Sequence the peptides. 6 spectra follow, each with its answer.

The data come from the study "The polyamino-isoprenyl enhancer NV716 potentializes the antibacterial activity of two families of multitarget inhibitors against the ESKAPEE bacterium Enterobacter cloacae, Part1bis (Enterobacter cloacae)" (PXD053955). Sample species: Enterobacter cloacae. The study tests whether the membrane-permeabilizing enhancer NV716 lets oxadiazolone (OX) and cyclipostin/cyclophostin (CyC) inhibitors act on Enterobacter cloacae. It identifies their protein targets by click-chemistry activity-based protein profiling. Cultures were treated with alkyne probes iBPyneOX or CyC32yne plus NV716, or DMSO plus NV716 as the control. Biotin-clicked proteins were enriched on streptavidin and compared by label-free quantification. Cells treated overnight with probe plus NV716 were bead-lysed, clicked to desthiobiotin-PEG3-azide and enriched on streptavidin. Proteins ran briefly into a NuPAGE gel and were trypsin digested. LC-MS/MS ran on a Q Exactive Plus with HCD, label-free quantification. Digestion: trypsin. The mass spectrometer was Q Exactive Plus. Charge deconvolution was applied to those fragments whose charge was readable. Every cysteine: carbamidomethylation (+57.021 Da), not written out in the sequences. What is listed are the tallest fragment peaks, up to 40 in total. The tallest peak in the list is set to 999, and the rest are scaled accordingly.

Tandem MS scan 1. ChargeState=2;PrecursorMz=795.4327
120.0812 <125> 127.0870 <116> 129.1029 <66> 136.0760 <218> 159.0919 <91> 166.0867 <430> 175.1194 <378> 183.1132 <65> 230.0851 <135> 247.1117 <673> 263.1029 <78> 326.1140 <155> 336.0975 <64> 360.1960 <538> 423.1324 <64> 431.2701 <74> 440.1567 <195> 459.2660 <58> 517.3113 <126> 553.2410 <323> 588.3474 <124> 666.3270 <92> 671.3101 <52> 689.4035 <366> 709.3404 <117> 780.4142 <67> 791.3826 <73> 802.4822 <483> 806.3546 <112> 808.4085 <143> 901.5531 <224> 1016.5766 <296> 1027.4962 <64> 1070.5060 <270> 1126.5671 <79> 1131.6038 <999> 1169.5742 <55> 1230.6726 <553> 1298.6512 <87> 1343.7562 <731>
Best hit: VM[+15.9949]LVDDVITAGTAIR (99%)
From protein: Orotate phosphoribosyltransferase (pyrE, A0A4Q2E6J4); Protein positions: 120-134; Taxon: Enterobacter cloacae; Observed mass: 1588.851 Da; Residues the ladder does not order: V1-M2, I8-T9, G11-I14
Peak identities:
  175.1194 y1
  183.1132 b2-CH4SO
  247.1117 b2
  360.1960 b3
  431.2701 a4
  459.2660 b4
  517.3113 y5
  588.3474 y6
  671.3101 b6-H2O
  802.4822 y8
  901.5531 y9
  1016.5766 y10
  1131.6038 y11
  1230.6726 y12
  1343.7562 y13

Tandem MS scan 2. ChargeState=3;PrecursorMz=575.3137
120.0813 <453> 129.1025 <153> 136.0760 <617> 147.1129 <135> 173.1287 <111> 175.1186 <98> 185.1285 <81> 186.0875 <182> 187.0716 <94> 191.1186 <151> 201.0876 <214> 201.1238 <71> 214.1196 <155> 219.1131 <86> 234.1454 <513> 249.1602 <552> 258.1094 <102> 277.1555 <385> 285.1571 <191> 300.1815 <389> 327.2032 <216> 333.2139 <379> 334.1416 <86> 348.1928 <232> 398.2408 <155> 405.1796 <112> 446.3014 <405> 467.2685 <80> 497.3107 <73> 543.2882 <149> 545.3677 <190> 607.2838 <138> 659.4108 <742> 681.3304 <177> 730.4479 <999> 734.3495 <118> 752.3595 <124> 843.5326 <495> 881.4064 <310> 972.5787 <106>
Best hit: YLAFGEAELANVLVSK (99%)
From protein: Aminopeptidase N (pepN, A0A7H8UIF1); Protein positions: 687-702; Taxon: Enterobacter cloacae; Observed mass: 1722.919 Da; Residues the ladder does not order: Y1-L2, F4-E6
Peak identities:
  120.0813 immonium F
  129.1025 y1-H2O
  136.0760 immonium Y
  147.1129 y1
  185.1285 LA internal
  186.0875 AN internal
  187.0716 GE internal
  191.1186 AF-CO internal
  201.0876 EA internal
  214.1196 NV internal
  219.1131 AF internal
  234.1454 y2
  249.1602 a2
  258.1094 GEA internal
  277.1555 b2
  285.1571 ANV internal
  327.2032 NVL internal
  333.2139 y3
  334.1416 FGE internal
  348.1928 b3
  398.2408 LANV internal
  405.1796 AFGE internal
  446.3014 y4
  545.3677 y5
  659.4108 y6
  681.3304 b6
  730.4479 y7
  734.3495 b7-H2O
  752.3595 b7
  843.5326 y8
  881.4064 b8
  972.5787 y9

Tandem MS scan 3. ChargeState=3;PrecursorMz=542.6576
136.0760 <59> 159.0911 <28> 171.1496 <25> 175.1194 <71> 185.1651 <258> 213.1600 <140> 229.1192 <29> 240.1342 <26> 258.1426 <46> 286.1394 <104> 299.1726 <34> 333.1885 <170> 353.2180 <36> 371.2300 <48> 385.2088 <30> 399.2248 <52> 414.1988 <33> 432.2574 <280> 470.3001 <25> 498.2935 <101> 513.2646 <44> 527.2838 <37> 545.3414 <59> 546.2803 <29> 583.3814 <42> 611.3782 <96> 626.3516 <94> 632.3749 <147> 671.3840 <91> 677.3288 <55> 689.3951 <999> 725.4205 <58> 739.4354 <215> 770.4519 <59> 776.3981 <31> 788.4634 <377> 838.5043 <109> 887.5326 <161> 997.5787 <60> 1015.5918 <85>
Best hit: LVLDGIQVVGSLVGTR (99%)
Observed mass: 1624.951 Da; Residues the ladder does not order: L1-V2, L3-G5, G14-T15
Peak identities:
  175.1194 y1
  185.1651 a2
  213.1600 b2
  229.1192 LD internal
  286.1394 LDG internal
  299.1726 GIQ internal
  333.1885 y3
  371.2300 LVGT internal
  385.2088 VLDG internal
  399.2248 LDGI internal
  414.1988 DGIQ internal
  432.2574 y4
  470.3001 a5
  498.2935 b5
  545.3414 y5
  583.3814 a6
  611.3782 b6
  632.3749 y6
  671.3840 y7-H2O
  689.3951 y7
  739.4354 b7
  770.4519 y8-H2O
  788.4634 y8
  838.5043 b8
  887.5326 y9
  997.5787 y10-H2O
  1015.5918 y10

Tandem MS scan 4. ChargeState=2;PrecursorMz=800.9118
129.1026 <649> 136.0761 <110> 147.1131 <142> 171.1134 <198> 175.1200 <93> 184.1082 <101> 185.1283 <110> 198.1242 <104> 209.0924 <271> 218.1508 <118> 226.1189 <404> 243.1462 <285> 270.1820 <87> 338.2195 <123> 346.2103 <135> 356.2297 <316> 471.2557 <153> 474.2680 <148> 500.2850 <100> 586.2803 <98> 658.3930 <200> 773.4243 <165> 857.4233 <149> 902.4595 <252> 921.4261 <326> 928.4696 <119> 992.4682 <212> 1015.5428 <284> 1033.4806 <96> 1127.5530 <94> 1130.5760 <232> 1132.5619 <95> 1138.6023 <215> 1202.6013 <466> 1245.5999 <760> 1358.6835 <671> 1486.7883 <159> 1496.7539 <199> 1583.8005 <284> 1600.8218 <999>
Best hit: VAIDPLAGPM[+15.9949]PYQGR (90%)
From protein: Succinate--CoA ligase [ADP-forming] subunit beta (sucC, A0A144D5Q5); Protein positions: 147-161; Taxon: Enterobacter cloacae; Observed mass: 1599.809 Da; Residues the ladder does not order: V1-A2, I3-D4, P5-L6, G8-G14
Peak identities:
  136.0761 immonium Y
  171.1134 b2
  175.1200 y1
  857.4233 y8-CH4SO
  921.4261 y8
  928.4696 y9-CH4SO
  992.4682 y9
  1138.6023 y11-CH4SO
  1202.6013 y11
  1600.8218 p

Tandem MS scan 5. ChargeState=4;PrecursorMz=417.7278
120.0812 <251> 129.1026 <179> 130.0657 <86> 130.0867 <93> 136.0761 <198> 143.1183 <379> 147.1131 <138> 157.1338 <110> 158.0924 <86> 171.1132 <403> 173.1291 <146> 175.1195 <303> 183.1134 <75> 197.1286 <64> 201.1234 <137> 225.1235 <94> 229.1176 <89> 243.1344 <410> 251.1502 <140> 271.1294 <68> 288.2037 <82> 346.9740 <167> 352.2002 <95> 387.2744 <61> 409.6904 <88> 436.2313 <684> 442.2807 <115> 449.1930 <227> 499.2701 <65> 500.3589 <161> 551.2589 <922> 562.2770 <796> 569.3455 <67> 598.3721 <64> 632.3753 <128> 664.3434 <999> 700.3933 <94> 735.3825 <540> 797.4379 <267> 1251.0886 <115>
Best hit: IHTFIATSPMHIATK (99%)
Observed mass: 1666.882 Da; Residues the ladder does not order: I1-H2, I5-S8, H11-T14
Peak identities:
  120.0812 immonium F
  129.1026 y1-H2O
  130.0867 y1-NH3
  147.1131 y1
  251.1502 b2
  352.2002 b3
  436.2313 b8(2+)
  499.2701 b4
  569.3455 y5
  700.3933 y6
  797.4379 y7

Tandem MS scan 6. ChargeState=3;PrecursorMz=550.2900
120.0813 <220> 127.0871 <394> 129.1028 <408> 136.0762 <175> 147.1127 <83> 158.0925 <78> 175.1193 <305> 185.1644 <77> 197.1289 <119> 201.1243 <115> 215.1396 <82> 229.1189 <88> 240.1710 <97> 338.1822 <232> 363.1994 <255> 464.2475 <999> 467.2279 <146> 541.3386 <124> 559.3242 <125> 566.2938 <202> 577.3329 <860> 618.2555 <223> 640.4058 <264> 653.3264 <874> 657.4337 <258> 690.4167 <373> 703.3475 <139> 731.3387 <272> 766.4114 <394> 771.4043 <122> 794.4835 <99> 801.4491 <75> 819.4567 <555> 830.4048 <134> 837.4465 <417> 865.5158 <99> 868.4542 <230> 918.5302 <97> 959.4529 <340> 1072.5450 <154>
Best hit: MKENDIVEILTSTR (98%)
Observed mass: 1647.848 Da; Residues the ladder does not order: M1-D5, S12-T13
Peak identities:
  158.0925 y1-NH3
  175.1193 y1
  197.1289 LT-H2O internal
  201.1243 DI-CO internal
  215.1396 LT internal
  229.1189 DI internal
  363.1994 y3
  464.2475 y4
  559.3242 y5-H2O
  577.3329 y5
  618.2555 b5
  690.4167 y6
  703.3475 a6
  731.3387 b6
  801.4491 y7-H2O
  819.4567 y7
  830.4048 b7
  918.5302 y8
  959.4529 b8
  1072.5450 b9